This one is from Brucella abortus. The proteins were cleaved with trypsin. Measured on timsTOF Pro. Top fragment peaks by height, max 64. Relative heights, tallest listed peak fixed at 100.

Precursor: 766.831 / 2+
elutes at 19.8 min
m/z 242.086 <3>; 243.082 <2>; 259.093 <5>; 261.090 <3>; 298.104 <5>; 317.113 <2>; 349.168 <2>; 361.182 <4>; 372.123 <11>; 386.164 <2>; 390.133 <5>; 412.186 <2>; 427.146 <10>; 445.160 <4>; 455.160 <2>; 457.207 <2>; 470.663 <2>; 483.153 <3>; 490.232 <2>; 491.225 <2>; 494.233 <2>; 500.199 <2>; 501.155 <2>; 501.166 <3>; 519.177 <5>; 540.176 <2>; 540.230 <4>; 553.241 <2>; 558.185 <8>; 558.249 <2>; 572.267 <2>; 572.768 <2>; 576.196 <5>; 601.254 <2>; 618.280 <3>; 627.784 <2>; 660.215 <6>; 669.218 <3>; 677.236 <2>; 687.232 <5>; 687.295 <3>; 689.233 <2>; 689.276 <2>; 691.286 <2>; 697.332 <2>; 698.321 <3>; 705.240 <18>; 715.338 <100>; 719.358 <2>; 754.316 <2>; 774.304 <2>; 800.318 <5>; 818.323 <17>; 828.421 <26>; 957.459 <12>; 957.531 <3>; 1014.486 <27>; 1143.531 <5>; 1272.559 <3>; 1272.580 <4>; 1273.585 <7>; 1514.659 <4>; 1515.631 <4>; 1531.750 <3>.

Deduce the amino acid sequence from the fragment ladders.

The neutral mass is 1531.647 Da for the 2+ precursor at m/z 766.831.

y series read C-terminus first; origin at water plus a proton (19.018):
y(n) 361.182: +342.164 = a gap, perhaps R + W
y(n) 490.232: +129.050 = E
y(n) 618.280: +128.048 = Q
y(n) 715.338: +97.058 = P
y(n) 828.421: +113.083 = L/I
y(n) 957.459: +129.038 = E
y(n) 1014.486: +57.027 = G
y(n) 1143.531: +129.045 = E
y(n) 1272.580: +129.049 = E
What is left from the last y ion to MH+: 260.07 = a gap, perhaps E + M

b series read N-terminus first; origin at a proton (1.007):
b2 261.090: +260.083 = a gap, perhaps E + M
b3 390.133: +129.043 = E
b4 519.177: +129.044 = E
b5 576.196: +57.019 = G
b6 705.240: +129.044 = E
b7 818.323: +113.083 = L/I

What the steps support is [gap 260.083]EEGELPQE[gap 342.164]; they leave the rest open. L = Leu or Ile.

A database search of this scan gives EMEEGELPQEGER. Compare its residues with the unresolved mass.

The gap of 260.083 is EM, calculated 260.083.
The gap of 342.164 is GER, calculated 342.165.
Peptide mass: 1531.646 Da (calculated).

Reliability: firm, 99%
Fragment annotation:
361.182,y3 +GER
490.232,y4 +E
618.280,y5 +Q
715.338,y6 +P
828.421,y7 +L
957.459,y8 +E
1014.486,y9 +G
1143.531,y10 +E
572.267,y10++
1272.580,y11 +E
261.090,b2 +EM
390.133,b3 +E
519.177,b4 +E
576.196,b5 +G
705.240,b6 +E
818.323,b7 +L
601.254,y5-NH3
697.332,y6-H2O
698.321,y6-NH3
349.168,y6-H2O++
627.784,y11-H2O++
243.082,b2-H2O
372.123,b3-H2O
501.166,b4-H2O
558.185,b5-H2O
687.232,b6-H2O
800.318,b7-H2O
259.093,internal-EE
412.186,internal-PQEG
445.160,internal-EEGE
572.768,y10++ M+1
1273.585,y11 M+1